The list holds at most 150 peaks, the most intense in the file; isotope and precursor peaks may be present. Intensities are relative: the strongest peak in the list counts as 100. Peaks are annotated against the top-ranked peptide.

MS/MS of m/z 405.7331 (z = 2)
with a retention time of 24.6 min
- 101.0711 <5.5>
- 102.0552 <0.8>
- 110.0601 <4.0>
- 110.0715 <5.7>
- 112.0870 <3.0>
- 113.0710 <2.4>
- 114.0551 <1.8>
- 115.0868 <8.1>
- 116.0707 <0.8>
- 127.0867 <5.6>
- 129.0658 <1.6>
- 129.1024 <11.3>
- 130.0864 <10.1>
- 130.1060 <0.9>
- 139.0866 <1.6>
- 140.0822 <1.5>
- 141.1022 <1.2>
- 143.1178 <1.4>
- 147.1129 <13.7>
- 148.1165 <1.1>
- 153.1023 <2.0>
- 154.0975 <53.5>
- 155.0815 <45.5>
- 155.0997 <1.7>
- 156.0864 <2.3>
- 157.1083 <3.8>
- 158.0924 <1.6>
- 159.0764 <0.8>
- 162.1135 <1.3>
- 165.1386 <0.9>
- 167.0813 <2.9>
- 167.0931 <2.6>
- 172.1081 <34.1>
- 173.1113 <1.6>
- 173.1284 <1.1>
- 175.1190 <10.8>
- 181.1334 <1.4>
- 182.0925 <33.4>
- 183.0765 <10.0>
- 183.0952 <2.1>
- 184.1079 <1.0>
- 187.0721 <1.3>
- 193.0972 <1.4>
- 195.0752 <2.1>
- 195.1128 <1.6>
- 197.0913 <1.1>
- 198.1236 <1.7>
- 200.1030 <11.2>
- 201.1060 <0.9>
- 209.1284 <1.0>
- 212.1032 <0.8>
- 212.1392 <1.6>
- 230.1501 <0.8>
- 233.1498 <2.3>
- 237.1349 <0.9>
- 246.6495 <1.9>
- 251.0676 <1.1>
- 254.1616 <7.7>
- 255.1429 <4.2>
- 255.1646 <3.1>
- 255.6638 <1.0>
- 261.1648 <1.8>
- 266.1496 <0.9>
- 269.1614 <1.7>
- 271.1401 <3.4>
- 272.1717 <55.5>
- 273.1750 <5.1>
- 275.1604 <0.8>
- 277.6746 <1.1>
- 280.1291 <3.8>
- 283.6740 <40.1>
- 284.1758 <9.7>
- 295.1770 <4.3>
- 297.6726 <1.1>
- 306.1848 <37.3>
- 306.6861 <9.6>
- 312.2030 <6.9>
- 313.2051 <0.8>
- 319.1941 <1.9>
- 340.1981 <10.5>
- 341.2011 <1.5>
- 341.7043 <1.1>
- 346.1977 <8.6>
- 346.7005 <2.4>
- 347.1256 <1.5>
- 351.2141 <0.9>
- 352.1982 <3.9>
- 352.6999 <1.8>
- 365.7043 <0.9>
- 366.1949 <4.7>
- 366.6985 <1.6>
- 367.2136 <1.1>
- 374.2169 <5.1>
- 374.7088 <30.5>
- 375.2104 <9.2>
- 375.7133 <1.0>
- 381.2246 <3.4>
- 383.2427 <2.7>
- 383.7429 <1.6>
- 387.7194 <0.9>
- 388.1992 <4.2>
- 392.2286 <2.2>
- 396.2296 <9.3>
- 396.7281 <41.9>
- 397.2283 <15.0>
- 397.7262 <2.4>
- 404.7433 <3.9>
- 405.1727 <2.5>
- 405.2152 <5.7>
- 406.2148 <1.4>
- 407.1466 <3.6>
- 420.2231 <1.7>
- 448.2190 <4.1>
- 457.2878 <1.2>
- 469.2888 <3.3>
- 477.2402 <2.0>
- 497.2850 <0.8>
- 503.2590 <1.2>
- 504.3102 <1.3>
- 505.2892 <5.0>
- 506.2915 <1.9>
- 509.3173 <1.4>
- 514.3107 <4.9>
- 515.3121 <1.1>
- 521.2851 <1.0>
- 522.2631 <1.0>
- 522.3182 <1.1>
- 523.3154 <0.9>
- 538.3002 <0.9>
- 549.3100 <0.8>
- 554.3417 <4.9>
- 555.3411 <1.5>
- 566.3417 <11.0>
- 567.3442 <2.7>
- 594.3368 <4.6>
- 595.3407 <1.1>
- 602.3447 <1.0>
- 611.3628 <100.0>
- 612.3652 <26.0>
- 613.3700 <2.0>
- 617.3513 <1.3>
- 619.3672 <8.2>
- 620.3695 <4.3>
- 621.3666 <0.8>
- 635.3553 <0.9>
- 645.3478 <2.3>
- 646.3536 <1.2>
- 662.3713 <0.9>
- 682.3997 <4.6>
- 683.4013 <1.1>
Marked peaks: a_1 at 101.0711; Imm-R-NH3 at 112.0870; internal-GP-CO at 127.0867; internal-AG at 129.0658; internal-GP at 155.0815; internal-GP+i at 156.0864; y_1-H2O at 157.1083; y_1-NH3 at 158.0924; a_2 at 172.1081; a_2+i at 173.1113; y_1 at 175.1190; b_2-H2O at 182.0925; b_2-NH3 at 183.0765; b_2-H2O+i at 183.0952; b_2 at 200.1030; b_2+i at 201.1060; y_2-H2O at 254.1616; y_2-NH3 at 255.1429; y_2-H2O+i at 255.1646; y_4-NH3^2 at 269.1614; y_2 at 272.1717; y_2+i at 273.1750; y_4^2 at 277.6746; y_5-NH3^2 at 297.6726; y_5^2 at 306.1848; y_5^2+i at 306.6861; internal-GPK(cam) at 340.1981; internal-GPK(cam)+i at 341.2011; precursor-H2O^2 at 396.7281; precursor-H2O^2+i at 397.2283; precursor-H2O^2+2i at 397.7262; y_3 at 457.2878; b_5-H2O at 521.2851; b_5-NH3 at 522.2631; y_4 at 554.3417; y_4+i at 555.3411; y_5-NH3 at 594.3368; y_5-NH3+i at 595.3407; y_5 at 611.3628; y_5+i at 612.3652; y_5+2i at 613.3700; y_6 at 682.3997; y_6+i at 683.4013
Matches:
1. QAGPK(cam)PR, 70%

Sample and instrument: The sample under study is from Homo sapiens. Conditions of this sample: material: skin stratum corneum (tape strip); clinical group: normal skin. The protease here was trypsin. Fragmentation: HCD; instrument: Q Exactive.